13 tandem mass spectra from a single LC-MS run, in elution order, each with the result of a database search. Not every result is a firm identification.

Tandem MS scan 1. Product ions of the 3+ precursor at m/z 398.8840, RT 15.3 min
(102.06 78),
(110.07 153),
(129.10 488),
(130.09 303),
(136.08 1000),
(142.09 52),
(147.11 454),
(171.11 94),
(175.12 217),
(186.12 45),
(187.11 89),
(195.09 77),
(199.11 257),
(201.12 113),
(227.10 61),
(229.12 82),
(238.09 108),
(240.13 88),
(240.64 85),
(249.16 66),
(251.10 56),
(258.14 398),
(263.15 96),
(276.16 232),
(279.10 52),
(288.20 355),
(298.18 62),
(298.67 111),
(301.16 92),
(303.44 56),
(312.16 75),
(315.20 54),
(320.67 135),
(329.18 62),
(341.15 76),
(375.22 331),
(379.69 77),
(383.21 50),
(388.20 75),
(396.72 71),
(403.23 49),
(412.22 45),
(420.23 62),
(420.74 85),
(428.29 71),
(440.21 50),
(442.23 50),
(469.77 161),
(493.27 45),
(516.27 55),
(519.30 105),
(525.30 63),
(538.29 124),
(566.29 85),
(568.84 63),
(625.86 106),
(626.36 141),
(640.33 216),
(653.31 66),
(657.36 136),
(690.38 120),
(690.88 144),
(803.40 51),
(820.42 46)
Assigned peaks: 147.11 (y1 +K); 276.16 (y2 +E); 375.22 (y3 +V); 538.29 (y4 +Y); 653.31 (y5 +D); 315.20 (b2 +K(cm)K); 428.29 (b3 +I); 657.36 (b5 +ND); 329.18 (b5^2); 820.42 (b6 +Y); 129.10 (y1-H2O); 130.09 (y1-NH3); 258.14 (y2-H2O); 298.18 (b2-NH3); 525.30 (b4-NH3); 263.15 (b4-NH3^2); 640.33 (b5-NH3); 320.67 (b5-NH3^2); 803.40 (b6-NH3); 201.12 (internal VE-CO); 229.12 (internal VE); 251.10 (internal DY-CO); 279.10 (internal DY); 102.06 (immonium E); 136.08 (immonium Y)
Match: K(cm)KINDYVEK, toss-up; alternatively KK(cm)INDYVEK, long shot
Positional isomers that this scan does not fully resolve.
Measured neutral mass: 1193.630 Da

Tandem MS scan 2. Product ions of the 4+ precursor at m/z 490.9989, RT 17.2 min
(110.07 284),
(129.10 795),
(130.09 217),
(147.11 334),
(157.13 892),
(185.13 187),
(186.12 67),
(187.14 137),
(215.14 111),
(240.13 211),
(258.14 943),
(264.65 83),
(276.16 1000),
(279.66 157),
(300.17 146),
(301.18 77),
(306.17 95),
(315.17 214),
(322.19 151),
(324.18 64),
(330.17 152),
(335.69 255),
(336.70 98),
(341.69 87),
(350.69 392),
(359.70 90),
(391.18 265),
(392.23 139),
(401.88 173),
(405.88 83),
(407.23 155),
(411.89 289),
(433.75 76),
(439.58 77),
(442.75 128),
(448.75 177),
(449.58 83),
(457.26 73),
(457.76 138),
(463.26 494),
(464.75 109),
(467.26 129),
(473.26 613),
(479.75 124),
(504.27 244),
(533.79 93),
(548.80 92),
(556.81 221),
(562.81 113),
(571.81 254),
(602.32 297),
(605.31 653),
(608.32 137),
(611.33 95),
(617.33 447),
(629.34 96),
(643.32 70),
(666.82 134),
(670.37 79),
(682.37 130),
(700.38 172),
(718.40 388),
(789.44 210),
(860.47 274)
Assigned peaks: no ion series assigned
Match: not identified
Measured neutral mass: 1959.966 Da

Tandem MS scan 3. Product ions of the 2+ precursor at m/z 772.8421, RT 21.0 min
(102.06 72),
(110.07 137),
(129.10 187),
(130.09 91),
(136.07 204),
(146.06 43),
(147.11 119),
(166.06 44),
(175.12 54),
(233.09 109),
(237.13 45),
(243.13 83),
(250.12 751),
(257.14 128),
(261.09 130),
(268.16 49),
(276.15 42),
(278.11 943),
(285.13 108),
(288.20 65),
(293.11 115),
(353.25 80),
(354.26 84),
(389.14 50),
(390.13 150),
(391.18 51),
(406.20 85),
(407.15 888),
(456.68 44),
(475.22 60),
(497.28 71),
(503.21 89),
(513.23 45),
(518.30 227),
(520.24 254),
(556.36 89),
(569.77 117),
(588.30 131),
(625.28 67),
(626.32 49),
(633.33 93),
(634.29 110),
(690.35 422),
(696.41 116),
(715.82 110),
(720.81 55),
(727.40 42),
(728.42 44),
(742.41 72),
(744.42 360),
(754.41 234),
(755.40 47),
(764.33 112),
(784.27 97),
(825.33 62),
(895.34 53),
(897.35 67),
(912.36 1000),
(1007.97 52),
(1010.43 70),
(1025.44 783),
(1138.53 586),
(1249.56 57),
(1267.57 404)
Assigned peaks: 147.11 (y1 +K); 518.30 (y4 +NTR); 690.35 (y6 +GD); 456.68 (y7^2 +C(cys)); 1025.44 (y8 +L); 513.23 (y8^2); 1138.53 (y9 +L); 569.77 (y9^2); 1267.57 (y10 +E); 634.29 (y10^2); 715.82 (y11^2 +Y); 278.11 (b2 +NY); 407.15 (b3 +E); 520.24 (b4 +L); 633.33 (b5 +L); 912.36 (b7 +C(cys)G); 129.10 (y1-H2O); 130.09 (y1-NH3); 1249.56 (y10-H2O); 625.28 (y10-H2O^2); 261.09 (b2-NH3); 389.14 (b3-H2O); 390.13 (b3-NH3); 503.21 (b4-NH3); 250.12 (a2); 764.33 (precursor-NH3^2); 243.13 (internal EL); 293.11 (internal YE); 406.20 (internal YEL); 102.06 (immonium E); 136.07 (immonium Y)
Match: NYELLC(cys)GDNTRK, very likely
Share of listed intensity explained: 75%; Measured neutral mass: 1543.670 Da

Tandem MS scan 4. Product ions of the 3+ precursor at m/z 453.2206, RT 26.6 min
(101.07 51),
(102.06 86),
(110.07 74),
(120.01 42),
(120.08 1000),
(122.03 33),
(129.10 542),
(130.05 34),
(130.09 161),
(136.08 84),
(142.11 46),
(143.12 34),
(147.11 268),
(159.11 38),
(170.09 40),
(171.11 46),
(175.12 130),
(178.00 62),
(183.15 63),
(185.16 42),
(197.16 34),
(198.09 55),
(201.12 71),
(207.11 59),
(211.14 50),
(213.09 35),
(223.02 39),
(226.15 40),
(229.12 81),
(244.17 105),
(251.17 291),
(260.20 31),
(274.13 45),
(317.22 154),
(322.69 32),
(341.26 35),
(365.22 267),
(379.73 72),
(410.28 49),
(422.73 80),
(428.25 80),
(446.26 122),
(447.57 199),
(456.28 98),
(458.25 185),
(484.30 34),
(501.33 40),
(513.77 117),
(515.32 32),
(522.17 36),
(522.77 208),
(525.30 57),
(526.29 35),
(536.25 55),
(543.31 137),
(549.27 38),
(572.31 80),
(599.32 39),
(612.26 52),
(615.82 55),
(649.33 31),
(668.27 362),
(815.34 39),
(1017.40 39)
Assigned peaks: 147.11 (y1 +K); 260.20 (y2 +L); 317.22 (y3 +G); 159.11 (y3^2); 446.26 (y4 +E); 668.27 (y5 +C(cys)); 815.34 (y6 +F); 1017.40 (y8 +DS); 341.26 (b3 +KVL); 456.28 (b4 +D); 543.31 (b5 +S); 129.10 (y1-H2O); 130.09 (y1-NH3); 428.25 (y4-H2O); 211.14 (b2-NH3); 525.30 (b5-H2O); 526.29 (b5-NH3); 515.32 (a5); 143.12 (internal GL-CO); 171.11 (internal GL); 201.12 (internal LD-CO); 229.12 (internal LD); 522.17 (internal C(cys)EGL); 102.06 (immonium E); 120.08 (immonium F)
Match: KVLDSFC(cys)EGLK, very likely
Share of listed intensity explained: 54%; Measured neutral mass: 1356.640 Da

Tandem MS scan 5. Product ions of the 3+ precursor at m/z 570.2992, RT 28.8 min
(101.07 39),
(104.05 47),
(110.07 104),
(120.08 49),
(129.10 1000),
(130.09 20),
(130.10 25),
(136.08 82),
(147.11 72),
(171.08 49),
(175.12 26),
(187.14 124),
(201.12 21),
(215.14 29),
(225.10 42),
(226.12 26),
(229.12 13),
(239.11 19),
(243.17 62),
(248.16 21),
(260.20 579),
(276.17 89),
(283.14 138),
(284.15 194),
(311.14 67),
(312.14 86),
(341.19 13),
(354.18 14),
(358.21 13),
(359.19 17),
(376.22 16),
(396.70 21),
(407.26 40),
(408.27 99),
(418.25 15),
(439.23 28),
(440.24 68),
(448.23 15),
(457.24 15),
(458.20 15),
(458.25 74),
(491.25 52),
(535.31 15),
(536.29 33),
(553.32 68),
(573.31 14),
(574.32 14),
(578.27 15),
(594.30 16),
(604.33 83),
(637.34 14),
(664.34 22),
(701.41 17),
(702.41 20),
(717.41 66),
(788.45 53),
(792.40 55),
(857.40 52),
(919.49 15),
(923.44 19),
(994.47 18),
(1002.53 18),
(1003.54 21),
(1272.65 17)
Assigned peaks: no ion series assigned
Match: none found
Measured neutral mass: 1707.876 Da

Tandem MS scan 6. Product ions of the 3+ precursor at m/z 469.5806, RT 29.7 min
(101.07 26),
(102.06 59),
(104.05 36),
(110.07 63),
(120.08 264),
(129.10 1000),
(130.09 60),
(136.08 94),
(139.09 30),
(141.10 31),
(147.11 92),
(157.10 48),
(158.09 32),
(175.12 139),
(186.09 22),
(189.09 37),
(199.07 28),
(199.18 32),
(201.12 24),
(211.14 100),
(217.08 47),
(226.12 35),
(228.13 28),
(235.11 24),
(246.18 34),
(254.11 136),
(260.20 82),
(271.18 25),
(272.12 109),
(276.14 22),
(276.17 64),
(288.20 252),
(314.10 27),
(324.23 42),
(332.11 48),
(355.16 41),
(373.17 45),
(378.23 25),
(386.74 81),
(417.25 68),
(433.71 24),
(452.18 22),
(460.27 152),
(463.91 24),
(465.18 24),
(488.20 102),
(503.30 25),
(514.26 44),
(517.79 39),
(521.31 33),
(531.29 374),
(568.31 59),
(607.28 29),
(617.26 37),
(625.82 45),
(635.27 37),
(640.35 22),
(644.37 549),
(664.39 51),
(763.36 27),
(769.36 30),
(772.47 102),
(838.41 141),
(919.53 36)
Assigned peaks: 175.12 (y1 +R); 288.20 (y2 +L); 417.25 (y3 +E); 531.29 (y4 +N); 644.37 (y5 +L); 772.47 (y6 +K); 386.74 (y6^2); 919.53 (y7 +F); 460.27 (y7^2); 517.79 (y8^2 +D); 568.31 (y9^2 +T); 625.82 (y10^2 +D); 157.10 (b1 +(fo)-K); 272.12 (b2 +D); 373.17 (b3 +T); 488.20 (b4 +D); 635.27 (b5 +F); 763.36 (b6 +K); 158.09 (y1-NH3); 271.18 (y2-NH3); 514.26 (y4-NH3); 378.23 (y6-NH3^2); 254.11 (b2-H2O); 355.16 (b3-H2O); 617.26 (b5-H2O); 129.10 (a1); 607.28 (a5); 463.91 (precursor-NH3^3); 189.09 (internal DT-CO); 199.07 (internal DT-H2O); 217.08 (internal DT); 228.13 (internal LN); 276.17 (internal FK); 314.10 (internal DTD-H2O); 332.11 (internal DTD); 503.30 (internal FKLN); 102.06 (immonium E); 120.08 (immonium F)
Match: (fo)-KDTDFKLNELR, very likely
Share of listed intensity explained: 78%; Measured neutral mass: 1405.720 Da

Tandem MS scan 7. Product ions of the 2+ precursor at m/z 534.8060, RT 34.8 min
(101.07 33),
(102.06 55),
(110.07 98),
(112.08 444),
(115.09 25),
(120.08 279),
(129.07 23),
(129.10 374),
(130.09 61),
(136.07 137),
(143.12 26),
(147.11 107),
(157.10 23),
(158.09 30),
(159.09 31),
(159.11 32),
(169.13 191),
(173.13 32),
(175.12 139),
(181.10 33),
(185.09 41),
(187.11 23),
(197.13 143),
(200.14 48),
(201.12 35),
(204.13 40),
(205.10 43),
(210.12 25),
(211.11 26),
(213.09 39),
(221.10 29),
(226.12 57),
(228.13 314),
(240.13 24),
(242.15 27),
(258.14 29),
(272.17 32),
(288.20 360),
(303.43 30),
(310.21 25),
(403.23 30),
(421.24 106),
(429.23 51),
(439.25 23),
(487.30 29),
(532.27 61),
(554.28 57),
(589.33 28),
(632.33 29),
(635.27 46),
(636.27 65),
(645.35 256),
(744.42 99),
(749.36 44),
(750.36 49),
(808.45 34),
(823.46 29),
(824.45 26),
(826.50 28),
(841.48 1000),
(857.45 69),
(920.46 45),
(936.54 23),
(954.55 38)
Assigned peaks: 175.12 (y1 +R); 288.20 (y2 +L); 403.23 (y3 +D); 532.27 (y4 +E); 645.35 (y5 +L); 744.42 (y6 +V); 841.48 (y7 +P); 421.24 (y7^2); 228.13 (b2 +(fo)-AK); 158.09 (y1-NH3); 823.46 (y7-H2O); 824.45 (y7-NH3); 210.12 (b2-H2O); 211.11 (b2-NH3); 200.14 (a2); 169.13 (internal PV-CO); 197.13 (internal PV); 310.21 (internal PVL); 439.25 (internal PVLE); 554.28 (internal PVLED); 102.06 (immonium E)
Match: (fo)-AKPVLEDLR, toss-up; alternatively AK(fo)PVLEDLR, long shot
Positional isomers that this scan does not fully resolve.
Measured neutral mass: 1067.597 Da

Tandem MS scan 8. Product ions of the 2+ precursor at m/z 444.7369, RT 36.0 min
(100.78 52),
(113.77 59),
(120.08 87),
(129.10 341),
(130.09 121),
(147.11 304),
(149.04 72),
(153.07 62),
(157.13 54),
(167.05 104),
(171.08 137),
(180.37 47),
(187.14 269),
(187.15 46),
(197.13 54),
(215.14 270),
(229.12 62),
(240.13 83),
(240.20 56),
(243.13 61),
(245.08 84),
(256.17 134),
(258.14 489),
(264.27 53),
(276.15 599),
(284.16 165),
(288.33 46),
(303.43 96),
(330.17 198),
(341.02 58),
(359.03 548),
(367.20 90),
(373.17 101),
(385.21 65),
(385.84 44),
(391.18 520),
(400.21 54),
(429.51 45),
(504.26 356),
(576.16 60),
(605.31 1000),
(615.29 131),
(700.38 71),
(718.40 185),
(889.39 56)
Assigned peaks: 147.11 (y1 +K); 276.15 (y2 +E); 391.18 (y3 +D); 504.26 (y4 +I); 605.31 (y5 +T); 718.40 (y6 +L); 171.08 (b2 +(fo)-AA); 284.16 (b3 +L); 385.21 (b4 +T); 129.10 (y1-H2O); 130.09 (y1-NH3); 258.14 (y2-H2O); 373.17 (y3-H2O); 700.38 (y6-H2O); 153.07 (b2-H2O); 367.20 (b4-H2O); 256.17 (a3); 187.14 (internal LT-CO); 197.13 (internal LT-H2O); 215.14 (internal LT); 229.12 (internal ID); 245.08 (internal DE); 330.17 (internal TID)
Match: (fo)-AALTIDEK, very likely
Share of listed intensity explained: 75%; Measured neutral mass: 887.459 Da

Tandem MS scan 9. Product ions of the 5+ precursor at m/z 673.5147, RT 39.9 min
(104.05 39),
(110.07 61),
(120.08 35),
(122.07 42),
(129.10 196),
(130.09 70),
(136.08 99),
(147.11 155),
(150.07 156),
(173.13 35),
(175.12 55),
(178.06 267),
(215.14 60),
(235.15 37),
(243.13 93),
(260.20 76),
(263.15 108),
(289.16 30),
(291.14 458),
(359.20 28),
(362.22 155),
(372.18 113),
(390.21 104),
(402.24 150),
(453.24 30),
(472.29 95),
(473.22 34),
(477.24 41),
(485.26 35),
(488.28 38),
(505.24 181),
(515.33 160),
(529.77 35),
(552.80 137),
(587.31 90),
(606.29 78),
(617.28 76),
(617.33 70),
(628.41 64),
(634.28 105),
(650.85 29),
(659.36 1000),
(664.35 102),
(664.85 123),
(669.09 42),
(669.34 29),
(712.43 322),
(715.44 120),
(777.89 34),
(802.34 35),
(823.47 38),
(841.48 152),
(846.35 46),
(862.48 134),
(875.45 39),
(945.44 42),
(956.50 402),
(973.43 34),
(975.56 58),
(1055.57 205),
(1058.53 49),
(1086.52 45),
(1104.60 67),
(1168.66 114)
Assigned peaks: 175.12 (y1 +R); 289.16 (y2 +N); 402.24 (y3 +L); 515.33 (y4 +I); 628.41 (y5 +L); 715.44 (y6 +S); 129.10 (a2); 104.05 (immonium M); 136.08 (immonium Y)
Match: VGTRC(cys)C(cam)TKPESERM(ox)PC(cam)TEDYLSLILNR, long shot
Measured neutral mass: 3362.537 Da

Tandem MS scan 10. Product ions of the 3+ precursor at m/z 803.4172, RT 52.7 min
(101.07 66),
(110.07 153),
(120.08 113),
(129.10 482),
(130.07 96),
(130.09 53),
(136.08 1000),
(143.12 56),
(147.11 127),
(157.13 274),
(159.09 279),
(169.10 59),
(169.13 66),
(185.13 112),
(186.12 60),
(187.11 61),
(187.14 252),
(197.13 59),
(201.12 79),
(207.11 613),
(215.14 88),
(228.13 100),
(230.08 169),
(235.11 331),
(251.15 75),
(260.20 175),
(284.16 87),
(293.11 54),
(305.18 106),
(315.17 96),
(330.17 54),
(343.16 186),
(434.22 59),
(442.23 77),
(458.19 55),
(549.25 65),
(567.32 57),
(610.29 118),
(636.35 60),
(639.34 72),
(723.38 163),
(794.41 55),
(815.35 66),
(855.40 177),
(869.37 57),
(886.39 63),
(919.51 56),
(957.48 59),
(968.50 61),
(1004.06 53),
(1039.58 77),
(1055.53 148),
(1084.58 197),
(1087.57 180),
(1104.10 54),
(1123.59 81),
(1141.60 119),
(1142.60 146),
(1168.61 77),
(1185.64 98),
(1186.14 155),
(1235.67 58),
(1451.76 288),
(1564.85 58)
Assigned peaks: 147.11 (y1 +K); 260.20 (y2 +L); 639.34 (y5 +TYD); 855.40 (y7 +SE); 968.50 (y8 +I); 1055.53 (y9 +S); 1168.61 (y10 +L); 1451.76 (y12 +PK(cm)); 1564.85 (y13 +L); 1087.57 (y19^2); 235.11 (b2 +YA); 957.48 (b9); 129.10 (y1-H2O); 130.09 (y1-NH3); 207.11 (a2); 201.12 (internal LS); 228.13 (internal NL); 251.15 (internal LH); 284.16 (internal PK(cm)); 330.17 (internal ISE); 110.07 (immonium H); 136.08 (immonium Y)
Match: YASSANLHLPK(cm)LSISETYDLK, likely
Measured neutral mass: 2407.230 Da

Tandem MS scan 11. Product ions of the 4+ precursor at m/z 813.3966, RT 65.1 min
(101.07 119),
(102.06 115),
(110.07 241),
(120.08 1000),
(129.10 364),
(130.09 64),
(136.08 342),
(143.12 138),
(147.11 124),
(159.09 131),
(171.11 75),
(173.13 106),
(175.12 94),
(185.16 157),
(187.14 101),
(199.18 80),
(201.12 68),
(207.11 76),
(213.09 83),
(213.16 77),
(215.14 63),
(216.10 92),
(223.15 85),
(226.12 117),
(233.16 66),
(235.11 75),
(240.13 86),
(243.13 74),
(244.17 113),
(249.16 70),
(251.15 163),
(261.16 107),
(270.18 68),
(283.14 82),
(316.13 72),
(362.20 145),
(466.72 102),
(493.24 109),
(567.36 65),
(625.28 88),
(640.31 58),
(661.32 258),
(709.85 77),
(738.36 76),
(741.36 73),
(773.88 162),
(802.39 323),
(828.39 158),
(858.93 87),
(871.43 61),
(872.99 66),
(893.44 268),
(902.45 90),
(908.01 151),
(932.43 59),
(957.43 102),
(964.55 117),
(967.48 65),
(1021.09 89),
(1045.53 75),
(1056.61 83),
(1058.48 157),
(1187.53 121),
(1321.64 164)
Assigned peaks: 147.11 (y1 +K); 261.16 (y2 +N); 362.20 (y3 +T); 493.24 (y4 +M); 640.31 (y5 +F); 741.36 (y6 +T); 828.39 (y7 +S); 957.43 (y8 +E); 1058.48 (y9 +T); 1187.53 (y10 +E); 251.15 (b2 +HL); 625.28 (b5 +QMD); 738.36 (b6 +I); 932.43 (b7 +H(cam)); 466.72 (b7^2); 1045.53 (b8 +I); 1321.64 (b10 +FE); 661.32 (b10^2); 709.85 (b11^2 +P); 773.88 (b12^2 +Q); 802.39 (b13^2 +G); 858.93 (b14^2 +I); 902.45 (b15^2 +S); 129.10 (y1-H2O); 130.09 (y1-NH3); 893.44 (b15-H2O^2); 967.48 (b16-NH3^2); 223.15 (a2); 143.12 (internal GI-CO); 171.11 (internal GI); 173.13 (internal IS-CO); 201.12 (internal IS); 207.11 (internal SF-CO); 215.14 (internal LE-CO); 216.10 (internal TN); 226.12 (internal PQ); 235.11 (internal SF); 243.13 (internal LE); 283.14 (internal PQG); 101.07 (immonium Q); 102.06 (immonium E); 110.07 (immonium H); 120.08 (immonium F)
Match: HLQMDIH(cam)IFEPQGISFLETESTFMTNK, very likely
Share of listed intensity explained: 74%; Measured neutral mass: 3249.557 Da

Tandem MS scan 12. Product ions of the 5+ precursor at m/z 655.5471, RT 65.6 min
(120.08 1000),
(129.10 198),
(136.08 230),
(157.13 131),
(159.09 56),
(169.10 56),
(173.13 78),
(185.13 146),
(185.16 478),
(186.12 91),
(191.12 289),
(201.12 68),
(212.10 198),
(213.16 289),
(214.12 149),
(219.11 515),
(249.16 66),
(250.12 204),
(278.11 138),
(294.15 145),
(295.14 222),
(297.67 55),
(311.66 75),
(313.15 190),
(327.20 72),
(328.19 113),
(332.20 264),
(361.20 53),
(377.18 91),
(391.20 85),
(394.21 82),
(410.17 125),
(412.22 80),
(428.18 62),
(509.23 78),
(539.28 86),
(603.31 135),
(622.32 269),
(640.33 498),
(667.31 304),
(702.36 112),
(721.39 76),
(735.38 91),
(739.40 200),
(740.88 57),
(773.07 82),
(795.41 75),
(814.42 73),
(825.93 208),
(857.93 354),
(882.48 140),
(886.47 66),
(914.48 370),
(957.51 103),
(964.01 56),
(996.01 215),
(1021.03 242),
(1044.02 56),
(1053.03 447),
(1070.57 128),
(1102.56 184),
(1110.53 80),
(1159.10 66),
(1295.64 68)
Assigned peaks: 294.15 (y2 +M(ox)K); 667.31 (y5 +PFE); 795.41 (y6 +K); 1110.53 (y8 +WE); 1295.64 (y10 +GK); 740.88 (y11^2 +K(cam)); 814.42 (y12^2 +F); 857.93 (y13^2 +S); 914.48 (y14^2 +I); 996.01 (y15^2 +Y); 1053.03 (y16^2 +N); 702.36 (y16^3); 1102.56 (y17^2 +V); 735.38 (y17^3); 1159.10 (y18^2 +L); 773.07 (y18^3); 213.16 (b2 +VL); 328.19 (b3 +D); 539.28 (b5 +PN); 640.33 (b6 +T); 739.40 (b7 +V); 886.47 (b8 +F); 957.51 (b9 +A); 129.10 (y1-H2O); 603.31 (y5-CH4SO); 825.93 (y13-CH4SO^2); 882.48 (y14-CH4SO^2); 964.01 (y15-CH4SO^2); 1021.03 (y16-CH4SO^2); 1044.02 (y16-H2O^2); 1070.57 (y17-CH4SO^2); 622.32 (b6-H2O); 721.39 (b7-H2O); 185.16 (a2); 157.13 (internal AL-CO); 173.13 (internal TV-CO); 185.13 (internal AL); 186.12 (internal GK); 191.12 (internal FA-CO); 201.12 (internal TV); 212.10 (internal PN); 214.12 (internal VN); 219.11 (internal FA); 250.12 (internal NY-CO); 278.11 (internal NY); 295.14 (internal PNT-H2O); 313.15 (internal PNT); 327.20 (internal LVN); 332.20 (internal FAL); 377.18 (internal VNY); 391.20 (internal NYI); 412.22 (internal PNTV); 428.18 (internal DPNT); 120.08 (immonium F); 136.08 (immonium Y); 159.09 (immonium W)
Match: VLDPNTVFALVNYISFK(cam)GKWEKPFEM(ox)K, toss-up; alternatively VLDPNTVFALVNYISFKGK(cam)WEKPFEM(ox)K, long shot
Positional isomers that this scan does not fully resolve.
Measured neutral mass: 3272.699 Da

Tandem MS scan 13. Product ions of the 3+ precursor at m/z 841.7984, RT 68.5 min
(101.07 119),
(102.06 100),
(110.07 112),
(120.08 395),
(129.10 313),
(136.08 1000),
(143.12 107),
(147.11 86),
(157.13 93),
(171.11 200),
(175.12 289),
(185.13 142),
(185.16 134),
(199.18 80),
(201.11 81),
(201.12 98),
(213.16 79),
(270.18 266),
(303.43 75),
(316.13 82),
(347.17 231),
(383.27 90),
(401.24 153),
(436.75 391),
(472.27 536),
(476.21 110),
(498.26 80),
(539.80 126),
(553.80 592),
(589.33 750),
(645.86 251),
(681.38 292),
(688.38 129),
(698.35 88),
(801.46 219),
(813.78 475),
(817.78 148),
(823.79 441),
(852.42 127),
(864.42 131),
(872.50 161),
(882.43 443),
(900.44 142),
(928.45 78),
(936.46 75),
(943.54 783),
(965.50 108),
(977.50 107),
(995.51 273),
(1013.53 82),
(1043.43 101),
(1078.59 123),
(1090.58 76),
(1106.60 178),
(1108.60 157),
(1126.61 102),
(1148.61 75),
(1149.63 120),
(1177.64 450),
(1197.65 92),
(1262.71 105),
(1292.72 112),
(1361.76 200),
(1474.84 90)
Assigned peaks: 175.12 (y1 +R); 347.17 (y3 +GD); 476.21 (y4 +E); 936.46 (y7 +GK(hex)L); 688.38 (b6); 801.46 (b7 +I); 401.24 (b7^2); 872.50 (b8 +A); 436.75 (b8^2); 943.54 (b9 +A); 472.27 (b9^2); 1106.60 (b10 +Y); 553.80 (b10^2); 1177.64 (b11 +A); 589.33 (b11^2); 645.86 (b12^2 +L); 1361.76 (b13 +A); 681.38 (b13^2); 1474.84 (b14 +L); 1126.61 (y20-H2O^2); 1149.63 (a11); 143.12 (internal VA-CO); 157.13 (internal AI-CO); 171.11 (internal VA); 185.13 (internal AI); 201.12 (internal TV); 102.06 (immonium E); 136.08 (immonium Y)
Match: RPYTVAIAAYALALLGK(hex)LEGDR, very likely
Share of listed intensity explained: 58%; Measured neutral mass: 2522.373 Da

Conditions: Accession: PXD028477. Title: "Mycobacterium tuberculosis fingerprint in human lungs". The study's record names Homo sapiens and Mycobacterium tuberculosis H37Rv. Conditions of this sample: material: exhaled breath condensate; extract: total protein, trypsin digest. Protein digestion was performed with trypsin. Recorded on Q Exactive HF-X.